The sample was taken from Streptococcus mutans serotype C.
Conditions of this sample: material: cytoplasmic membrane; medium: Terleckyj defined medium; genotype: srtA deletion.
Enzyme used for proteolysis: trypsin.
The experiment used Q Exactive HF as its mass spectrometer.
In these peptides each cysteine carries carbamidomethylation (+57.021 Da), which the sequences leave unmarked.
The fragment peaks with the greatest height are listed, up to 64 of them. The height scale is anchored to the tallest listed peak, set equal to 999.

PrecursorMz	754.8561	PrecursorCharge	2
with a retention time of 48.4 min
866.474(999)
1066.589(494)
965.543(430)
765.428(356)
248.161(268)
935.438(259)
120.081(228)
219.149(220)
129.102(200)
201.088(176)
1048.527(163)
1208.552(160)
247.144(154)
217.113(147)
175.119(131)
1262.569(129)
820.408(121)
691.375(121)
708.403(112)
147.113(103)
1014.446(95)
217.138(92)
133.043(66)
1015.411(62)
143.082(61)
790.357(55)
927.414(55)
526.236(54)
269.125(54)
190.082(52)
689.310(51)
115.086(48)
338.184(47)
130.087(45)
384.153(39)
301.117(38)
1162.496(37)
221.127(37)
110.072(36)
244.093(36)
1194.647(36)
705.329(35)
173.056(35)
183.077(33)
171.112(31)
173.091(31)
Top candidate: VFTFSHTYYDTK
Estimated confidence: confident
Modifications: none
Molecular formula: C72H97N15O21
Explained intensity: 29%
Backbone bonds with an ion: 8 of 11
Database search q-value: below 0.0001
Source protein: ABC transporter substrate-binding protein/permease (IGS65_004085, A0AAX1K5A2)
Location: 102-113
Protein's organism: Streptococcus mutans
Neutral mass: 1507.698 Da
Fragment assignments: 147.113 y1; 248.161 y2; 689.310 y5; 790.357 y6; 927.414 y7; 1014.446 y8; 1262.569 y10; 705.329 y11++; 247.144 b2; 820.408 b7; 129.102 y1-H2O; 130.087 y1-NH3; 219.149 a2; 110.072 immonium H; 120.081 immonium F